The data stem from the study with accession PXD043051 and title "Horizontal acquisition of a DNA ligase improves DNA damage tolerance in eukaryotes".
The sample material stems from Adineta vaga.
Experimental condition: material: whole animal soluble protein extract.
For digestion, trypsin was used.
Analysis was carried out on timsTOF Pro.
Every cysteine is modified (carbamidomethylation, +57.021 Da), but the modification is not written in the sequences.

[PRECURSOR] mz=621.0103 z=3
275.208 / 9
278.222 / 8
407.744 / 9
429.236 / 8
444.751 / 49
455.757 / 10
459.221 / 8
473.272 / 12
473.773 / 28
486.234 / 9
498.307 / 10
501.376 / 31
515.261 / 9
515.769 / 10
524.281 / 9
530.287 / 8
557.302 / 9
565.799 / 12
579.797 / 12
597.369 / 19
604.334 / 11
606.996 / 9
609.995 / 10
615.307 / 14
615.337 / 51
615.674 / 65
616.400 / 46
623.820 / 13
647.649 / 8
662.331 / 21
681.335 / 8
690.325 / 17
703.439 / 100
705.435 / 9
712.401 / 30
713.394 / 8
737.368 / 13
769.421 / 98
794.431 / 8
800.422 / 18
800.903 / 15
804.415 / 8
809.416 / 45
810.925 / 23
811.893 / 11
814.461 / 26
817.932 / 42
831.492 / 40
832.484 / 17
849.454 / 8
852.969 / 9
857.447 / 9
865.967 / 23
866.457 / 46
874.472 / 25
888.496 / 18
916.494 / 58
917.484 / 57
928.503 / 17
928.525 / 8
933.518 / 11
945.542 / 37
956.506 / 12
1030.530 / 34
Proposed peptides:
1. LIDRVDGFNQSDLLKK, 99%
Modified residues: none | Mass error: -0.8 ppm | Backbone bonds with an ion: 13 of 15 | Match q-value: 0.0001 | Order taken from the database: D3-R4
What each peak is: 703.44 y6, 769.42 b7, 615.67 precursor-NH3+++ 13C, 916.49 b8, 615.34 precursor-NH3+++, 616.40 y5, 809.42 y14-NH3++, 817.93 y14++, 831.49 y7, 945.54 y8, 1030.53 b9, 501.38 y4, 712.40 b6, 814.46 y7-NH3, 874.47 y15++, 865.97 y15-NH3++, 597.37 b5, 888.50 a8, 928.50 y8-NH3, 623.82 y11-H2O++, 737.37 b13++, 579.80 b10++, 473.27 y8++, 498.31 b4, 515.77 b9++, 486.23 internal DRVD, 407.74 y7-NH3++, 275.21 y2, 849.45 b15-NH3++, 429.24 internal SDLL